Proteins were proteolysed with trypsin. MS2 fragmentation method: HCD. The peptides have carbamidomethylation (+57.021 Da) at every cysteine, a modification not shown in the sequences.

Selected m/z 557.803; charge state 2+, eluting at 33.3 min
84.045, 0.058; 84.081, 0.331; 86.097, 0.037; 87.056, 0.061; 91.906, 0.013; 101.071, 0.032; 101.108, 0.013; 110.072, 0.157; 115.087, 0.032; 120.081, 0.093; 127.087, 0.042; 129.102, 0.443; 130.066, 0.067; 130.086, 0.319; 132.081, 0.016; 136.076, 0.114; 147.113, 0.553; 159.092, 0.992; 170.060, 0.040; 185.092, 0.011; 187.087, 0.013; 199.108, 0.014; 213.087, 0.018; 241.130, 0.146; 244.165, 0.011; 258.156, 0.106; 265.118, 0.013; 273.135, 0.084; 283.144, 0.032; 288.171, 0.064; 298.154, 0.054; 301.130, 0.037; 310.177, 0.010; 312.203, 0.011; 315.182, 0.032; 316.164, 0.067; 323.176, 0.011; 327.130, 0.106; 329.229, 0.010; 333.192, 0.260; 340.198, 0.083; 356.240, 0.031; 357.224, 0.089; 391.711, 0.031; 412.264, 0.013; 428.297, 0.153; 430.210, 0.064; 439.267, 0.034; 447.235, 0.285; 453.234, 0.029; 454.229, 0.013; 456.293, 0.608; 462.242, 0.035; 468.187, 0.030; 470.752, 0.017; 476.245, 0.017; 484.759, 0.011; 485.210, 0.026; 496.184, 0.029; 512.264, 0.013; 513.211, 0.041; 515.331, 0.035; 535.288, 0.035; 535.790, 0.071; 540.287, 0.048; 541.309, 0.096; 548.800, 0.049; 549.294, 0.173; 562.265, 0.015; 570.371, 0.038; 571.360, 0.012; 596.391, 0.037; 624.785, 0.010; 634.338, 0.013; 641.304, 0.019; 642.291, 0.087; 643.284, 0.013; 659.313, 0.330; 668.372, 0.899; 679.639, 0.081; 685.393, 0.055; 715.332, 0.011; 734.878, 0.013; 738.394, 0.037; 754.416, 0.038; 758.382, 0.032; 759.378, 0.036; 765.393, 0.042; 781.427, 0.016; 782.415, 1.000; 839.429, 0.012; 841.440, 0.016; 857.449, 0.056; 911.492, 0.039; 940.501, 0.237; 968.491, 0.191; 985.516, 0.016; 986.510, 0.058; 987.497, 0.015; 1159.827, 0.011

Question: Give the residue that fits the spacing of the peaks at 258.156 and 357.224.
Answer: Peak-to-peak difference 99.068; matches valine (V), residue mass 99.068.

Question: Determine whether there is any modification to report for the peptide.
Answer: None.

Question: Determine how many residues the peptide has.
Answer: It contains 9 residues.

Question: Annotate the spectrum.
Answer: 147.11 = y(1)+ +K, 333.19 = y(2)+ +W, 447.24 = y(3)+ +N, 562.27 = y(4)+ +D, 659.31 = y(5)+ +P, 758.38 = y(6)+ +V, 857.45 = y(7)+ +V, 258.16 = b(2)+ +TR, 357.22 = b(3)+ +V, 456.29 = b(4)+ +V, 668.37 = b(6)+ +PD, 782.42 = b(7)+ +N, 391.71 = b(7)++, 968.49 = b(8)+ +W, 129.10 = y(1)-H2O+, 130.09 = y(1)-NH3+, 315.18 = y(2)-H2O+, 316.16 = y(2)-NH3+, 430.21 = y(3)-NH3+, 641.30 = y(5)-H2O+, 642.29 = y(5)-NH3+, 241.13 = b(2)-NH3+, 340.20 = b(3)-NH3+, 439.27 = b(4)-NH3+, 765.39 = b(7)-NH3+, 329.23 = a(3)+, 428.30 = a(4)+, 754.42 = a(7)+, 940.50 = a(8)+, 548.80 = p-H2O++, 549.29 = p-NH3++, 185.09 = internal-PD-CO, 213.09 = internal-PD, 273.14 = internal-NW-CO, 301.13 = internal-NW, 327.13 = internal-PDN, 513.21 = internal-PDNW, 84.08 = imm. K-NH3, 87.06 = imm. N, 101.11 = imm. K, 159.09 = imm. W

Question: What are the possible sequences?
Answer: TRVVPDNWK (0.99)